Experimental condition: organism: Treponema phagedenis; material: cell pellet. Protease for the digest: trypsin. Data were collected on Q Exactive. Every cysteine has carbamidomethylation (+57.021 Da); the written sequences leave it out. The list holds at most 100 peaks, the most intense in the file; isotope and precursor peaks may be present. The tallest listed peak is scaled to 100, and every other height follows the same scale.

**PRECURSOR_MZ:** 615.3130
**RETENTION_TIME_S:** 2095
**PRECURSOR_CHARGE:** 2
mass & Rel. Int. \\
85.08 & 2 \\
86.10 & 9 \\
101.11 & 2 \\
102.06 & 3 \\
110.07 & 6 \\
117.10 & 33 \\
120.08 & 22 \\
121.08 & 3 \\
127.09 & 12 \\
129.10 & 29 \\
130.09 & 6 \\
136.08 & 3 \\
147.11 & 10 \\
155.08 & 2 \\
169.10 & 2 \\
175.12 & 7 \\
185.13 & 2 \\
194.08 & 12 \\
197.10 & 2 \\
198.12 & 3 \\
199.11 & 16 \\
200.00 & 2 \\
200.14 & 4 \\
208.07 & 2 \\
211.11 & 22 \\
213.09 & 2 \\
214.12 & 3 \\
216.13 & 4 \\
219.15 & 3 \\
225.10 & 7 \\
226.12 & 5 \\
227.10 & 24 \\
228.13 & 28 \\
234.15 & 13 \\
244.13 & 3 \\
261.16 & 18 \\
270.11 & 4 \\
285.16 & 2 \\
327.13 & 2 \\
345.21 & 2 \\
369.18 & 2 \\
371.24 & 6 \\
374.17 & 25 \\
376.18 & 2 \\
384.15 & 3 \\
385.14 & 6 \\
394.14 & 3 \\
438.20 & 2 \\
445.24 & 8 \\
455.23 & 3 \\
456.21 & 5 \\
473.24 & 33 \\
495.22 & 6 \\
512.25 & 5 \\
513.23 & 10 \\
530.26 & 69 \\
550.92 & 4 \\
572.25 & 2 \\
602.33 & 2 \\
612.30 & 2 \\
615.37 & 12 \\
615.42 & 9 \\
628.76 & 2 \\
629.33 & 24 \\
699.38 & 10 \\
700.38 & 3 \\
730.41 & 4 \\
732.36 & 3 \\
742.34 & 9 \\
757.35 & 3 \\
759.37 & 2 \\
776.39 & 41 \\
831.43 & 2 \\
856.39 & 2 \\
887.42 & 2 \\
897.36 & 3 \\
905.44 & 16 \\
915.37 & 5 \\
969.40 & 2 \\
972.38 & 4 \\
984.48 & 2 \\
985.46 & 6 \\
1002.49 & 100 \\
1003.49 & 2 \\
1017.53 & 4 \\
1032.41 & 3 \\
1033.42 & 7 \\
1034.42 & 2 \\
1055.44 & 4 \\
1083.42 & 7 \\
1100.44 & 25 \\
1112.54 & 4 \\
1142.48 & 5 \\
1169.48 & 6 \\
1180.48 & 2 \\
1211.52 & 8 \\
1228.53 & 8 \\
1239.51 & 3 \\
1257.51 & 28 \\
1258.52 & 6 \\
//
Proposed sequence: VQPEFVGPDNK (very high)
Calculated mass: 1228.6088 Da | Matched intensity: 63% | Backbone bonds with an ion: 9 of 10 | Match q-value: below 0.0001 | Measured neutral mass: 1228.611 Da | Residues whose order the peaks leave open: V1-Q2
Explained peaks: 1002.49 is y9+, 530.26 is y5+, 776.39 is y7+, 473.24 is y4+, 129.10 is y1-H2O+, 228.13 is b2+, 374.17 is PEF internal, 227.10 is PE internal, 629.33 is y6+, 211.11 is b2-NH3+, 120.08 is imm F, 261.16 is y2+, 905.44 is y8+, 199.11 is PE-CO internal, 127.09 is GP-CO internal, 147.11 is y1+, 513.23 is y5-NH3+, 130.09 is y1-NH3+, 985.46 is y9-NH3+, 512.25 is y5-H2O+, 456.21 is y4-NH3+, 226.12 is QP internal, 270.11 is GPD internal, 1112.54 is y10-H2O+, 200.14 is a2+, 198.12 is QP-CO internal, 455.23 is y4-H2O+, 244.13 is y2-NH3+, 384.15 is GPDN internal, 121.08 is imm F M+1, 102.06 is imm E, 759.37 is y7-NH3+, 101.11 is imm K, 327.13 is PDN internal, 369.18 is VGPD internal, 213.09 is PD internal, 155.08 is GP internal, 376.18 is y3+, 887.42 is y8-H2O+, 984.48 is y9-H2O+, 612.30 is y6-NH3+, 1003.49 is y9+ M+1